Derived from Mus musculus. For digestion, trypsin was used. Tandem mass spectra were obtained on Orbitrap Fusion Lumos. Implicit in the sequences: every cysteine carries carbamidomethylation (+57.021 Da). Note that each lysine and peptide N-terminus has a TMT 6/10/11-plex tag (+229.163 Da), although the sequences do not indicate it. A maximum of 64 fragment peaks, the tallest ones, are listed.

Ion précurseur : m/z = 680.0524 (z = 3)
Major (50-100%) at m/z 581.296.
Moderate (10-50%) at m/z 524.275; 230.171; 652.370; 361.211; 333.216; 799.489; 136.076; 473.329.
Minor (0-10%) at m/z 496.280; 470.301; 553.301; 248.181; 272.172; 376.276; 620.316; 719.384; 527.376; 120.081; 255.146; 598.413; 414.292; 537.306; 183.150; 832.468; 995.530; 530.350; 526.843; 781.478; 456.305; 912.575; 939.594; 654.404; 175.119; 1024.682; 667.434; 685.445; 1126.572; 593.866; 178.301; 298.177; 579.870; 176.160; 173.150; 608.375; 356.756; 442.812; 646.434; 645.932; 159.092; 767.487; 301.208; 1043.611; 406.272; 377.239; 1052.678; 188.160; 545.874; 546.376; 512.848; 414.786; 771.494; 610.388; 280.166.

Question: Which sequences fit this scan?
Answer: AIIASNIMYIVGQYPR
Estimated probability: 99%

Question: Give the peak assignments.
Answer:
ion	m/z
y1	175.119
y2	272.172
y5	620.316
y6	719.384
y7	832.468
y8	995.530
y9	1126.572
b1	301.208
b2	414.292
b3	527.376
b4	598.413
b5	685.445
b6	799.489
b7	912.575
b8	1043.611
y2-NH3	255.146
b5-H2O	667.434
b6-H2O	781.478
a6	771.494
Y immonium	136.076
whole tag	230.171

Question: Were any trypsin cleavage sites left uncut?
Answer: No.

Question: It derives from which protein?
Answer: Exportin-1 (Xpo1, Q6P5F9), residues 538 to 553.

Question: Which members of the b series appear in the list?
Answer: b1, b2, b3, b4, b5, b6, b7 and b8.

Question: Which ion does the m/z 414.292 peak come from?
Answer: The peak at m/z 414.292 is b2: the first 2 residues (AI), charge 1+.